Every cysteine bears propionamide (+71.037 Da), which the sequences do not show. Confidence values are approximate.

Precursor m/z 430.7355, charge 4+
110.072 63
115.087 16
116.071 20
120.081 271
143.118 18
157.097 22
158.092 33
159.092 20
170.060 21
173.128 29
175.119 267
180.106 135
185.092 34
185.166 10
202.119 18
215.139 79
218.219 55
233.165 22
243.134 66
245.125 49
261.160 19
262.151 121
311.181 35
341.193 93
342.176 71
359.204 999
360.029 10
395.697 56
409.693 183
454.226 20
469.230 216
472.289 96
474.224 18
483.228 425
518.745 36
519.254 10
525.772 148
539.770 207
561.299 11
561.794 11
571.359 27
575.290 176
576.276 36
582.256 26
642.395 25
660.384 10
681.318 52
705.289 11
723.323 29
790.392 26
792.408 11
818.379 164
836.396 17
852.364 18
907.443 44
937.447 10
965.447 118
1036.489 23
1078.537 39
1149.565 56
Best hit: LEDSHVHFLAVIPSR 99%
Molecular formula: C78H122N22O22 | Monoisotopic mass: 1718.9104 Da | Precursor error: +1.4 ppm | Share of listed intensity explained: 80% | Bonds covered: 11 of 14 | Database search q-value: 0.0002 | Observed mass: 1718.913 Da | Stretches of unproven order: L1-E2, D3-H5
Fragment ions:
110.072 63 imm. H
115.087 16 ?
116.071 20 ?
120.081 271 imm. F
143.118 18 ?
157.097 22 int PS-28
158.092 33 y1-17
159.092 20 ?
170.060 21 ?
173.128 29 ?
175.119 267 y1
180.106 135 y3^2+
185.092 34 int PS
185.166 10 ?
202.119 18 ?
215.139 79 a2
218.219 55 ?
233.165 22 int FL-28
243.134 66 b2
245.125 49 y2-17
261.160 19 int FL
262.151 121 y2
311.181 35 ?
341.193 93 y3-18
342.176 71 y3-17
359.204 999 y3
360.029 10 ?
395.697 56 ?
409.693 183 b7^2+
454.226 20 ?
469.230 216 ?
472.289 96 y4
474.224 18 b8-18^2+
483.228 425 b8^2+
518.745 36 ?
519.254 10 ?
525.772 148 ?
539.770 207 b9^2+
561.299 11 ?
561.794 11 ?
571.359 27 y5
575.290 176 b10^2+
576.276 36 ?
582.256 26 b5
642.395 25 y6
660.384 10 ?
681.318 52 b6
705.289 11 ?
723.323 29 ?
790.392 26 ?
792.408 11 ?
818.379 164 b7
836.396 17 ?
852.364 18 ?
907.443 44 ?
937.447 10 a8
965.447 118 b8
1036.489 23 ?
1078.537 39 b9
1149.565 56 b10

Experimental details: Proteolysis was carried out with trypsin. Instrument used: Q Exactive.